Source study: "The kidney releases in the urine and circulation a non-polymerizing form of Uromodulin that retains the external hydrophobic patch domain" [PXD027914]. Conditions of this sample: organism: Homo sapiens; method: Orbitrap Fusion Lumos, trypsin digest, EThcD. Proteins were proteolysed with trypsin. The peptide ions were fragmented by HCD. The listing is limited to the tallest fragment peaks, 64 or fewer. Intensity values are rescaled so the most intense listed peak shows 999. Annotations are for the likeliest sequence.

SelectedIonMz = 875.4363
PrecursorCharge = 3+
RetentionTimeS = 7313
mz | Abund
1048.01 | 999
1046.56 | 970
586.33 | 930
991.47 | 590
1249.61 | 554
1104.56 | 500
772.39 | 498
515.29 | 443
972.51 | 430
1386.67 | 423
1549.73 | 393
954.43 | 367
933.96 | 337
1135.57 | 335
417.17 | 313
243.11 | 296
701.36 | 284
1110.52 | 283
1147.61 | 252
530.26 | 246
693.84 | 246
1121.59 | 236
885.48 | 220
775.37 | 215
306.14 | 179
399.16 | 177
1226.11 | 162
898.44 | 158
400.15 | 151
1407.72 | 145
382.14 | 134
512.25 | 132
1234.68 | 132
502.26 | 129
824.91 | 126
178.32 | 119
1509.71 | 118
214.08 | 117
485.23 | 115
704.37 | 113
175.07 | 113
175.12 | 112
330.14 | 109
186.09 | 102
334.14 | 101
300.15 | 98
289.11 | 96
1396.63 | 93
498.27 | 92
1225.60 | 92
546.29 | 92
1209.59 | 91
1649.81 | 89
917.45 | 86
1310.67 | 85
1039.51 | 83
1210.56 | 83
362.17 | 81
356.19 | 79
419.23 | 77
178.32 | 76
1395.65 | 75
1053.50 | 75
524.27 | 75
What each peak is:
175.07	b2
175.12	y1
186.09	internal GQ
214.08	b3-H2O
243.11	internal GGQ
289.11	b4
300.15	internal LDA
330.14	internal SGGQ
334.14	internal DAF
356.19	internal GGQI
399.16	b5-H2O
400.15	b5-NH3
417.17	b5
498.27	y5-NH3
502.26	a6
512.25	b6-H2O
515.29	y5
530.26	b6
586.33	y6
693.84	y13 2+
701.36	y7
772.39	y8
775.37	y14 2+
824.91	y15 2+
885.48	y9
898.44	y16 2+
933.96	y17 2+
972.51	y10
991.47	y18 2+
1039.51	y19-NH3 2+
1048.01	y19 2+
1104.56	y20 2+
1135.57	y11
1249.61	y12
1386.67	y13
1549.73	y14
Call: SSGGQILDAFVYHNYSIADAPGSVR - probable, 90%
PTMs: none
Monoisotopic mass: 2623.2667 Da
Precursor error: +7.8 ppm
Intensity explained: 69%
Bond coverage: 19 of 24
Order not fixed by the main ion series: P21-V24